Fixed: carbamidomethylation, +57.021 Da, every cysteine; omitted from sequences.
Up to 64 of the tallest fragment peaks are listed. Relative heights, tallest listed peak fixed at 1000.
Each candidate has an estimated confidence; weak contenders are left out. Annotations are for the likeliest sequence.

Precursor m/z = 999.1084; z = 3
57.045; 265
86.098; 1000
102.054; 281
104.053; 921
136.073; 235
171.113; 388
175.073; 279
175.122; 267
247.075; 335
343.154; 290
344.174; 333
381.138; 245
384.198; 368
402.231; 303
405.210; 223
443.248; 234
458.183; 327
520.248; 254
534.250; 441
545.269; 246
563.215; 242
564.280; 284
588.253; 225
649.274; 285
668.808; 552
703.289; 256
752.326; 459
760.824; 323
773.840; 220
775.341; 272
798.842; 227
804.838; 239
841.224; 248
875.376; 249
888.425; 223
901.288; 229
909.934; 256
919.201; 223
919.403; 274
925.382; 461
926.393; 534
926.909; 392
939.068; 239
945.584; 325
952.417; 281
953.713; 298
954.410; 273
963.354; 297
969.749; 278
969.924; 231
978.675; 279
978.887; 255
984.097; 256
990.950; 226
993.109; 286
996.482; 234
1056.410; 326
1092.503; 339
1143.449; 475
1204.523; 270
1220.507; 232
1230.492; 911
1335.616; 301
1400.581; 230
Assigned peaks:
y1 175.122
y3 405.210
y4 534.250
y5 649.274
y7 925.382
y8 1056.410
y9 1143.449
y10 1230.492
y12 1400.581
b4 520.248
b12 1335.616
b17++ 926.909
y9-H2O++ 563.215
precursor-H2O+++ 993.109
DVQD internal 458.183
imm. L/I 86.098
imm. E 102.054
imm. M 104.053
imm. Y 136.073
y7 M+1 926.393
Suggested sequence: YGK(carb)QLTGSDVQDMEGLSSMEFDEETR
Est. probability: 35%
Not ruled out: anything else [65%]
Precursor neutral mass: 2994.303 Da

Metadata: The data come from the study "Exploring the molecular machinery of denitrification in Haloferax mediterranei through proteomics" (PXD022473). The origin of the sample is Haloferax mediterranei ATCC 33500. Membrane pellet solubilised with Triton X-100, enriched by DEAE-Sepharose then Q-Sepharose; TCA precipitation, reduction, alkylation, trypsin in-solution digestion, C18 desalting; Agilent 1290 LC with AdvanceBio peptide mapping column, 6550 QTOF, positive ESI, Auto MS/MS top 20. Proteins were digested with trypsin. Fragmented by CID.